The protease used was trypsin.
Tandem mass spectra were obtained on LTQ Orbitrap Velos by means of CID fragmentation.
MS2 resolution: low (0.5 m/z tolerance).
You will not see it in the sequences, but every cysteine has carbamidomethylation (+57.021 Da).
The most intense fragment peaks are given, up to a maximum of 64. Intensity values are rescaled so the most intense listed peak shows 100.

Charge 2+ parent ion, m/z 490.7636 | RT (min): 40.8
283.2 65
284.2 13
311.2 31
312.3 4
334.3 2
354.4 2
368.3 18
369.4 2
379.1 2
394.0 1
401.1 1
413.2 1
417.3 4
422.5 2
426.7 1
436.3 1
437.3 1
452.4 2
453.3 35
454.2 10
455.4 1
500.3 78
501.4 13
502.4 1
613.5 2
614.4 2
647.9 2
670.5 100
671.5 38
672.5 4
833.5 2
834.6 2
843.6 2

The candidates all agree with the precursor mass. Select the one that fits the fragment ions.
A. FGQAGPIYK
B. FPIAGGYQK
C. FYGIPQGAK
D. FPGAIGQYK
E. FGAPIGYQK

C

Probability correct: 99%
Ions assigned:
670.5 → y7
500.3 → y5
283.2 → a2
671.5 → y7+i
311.2 → b2
368.3 → b3
501.4 → y5+i
417.3 → y8²⁺
613.5 → y6
833.5 → y8
369.4 → b3+i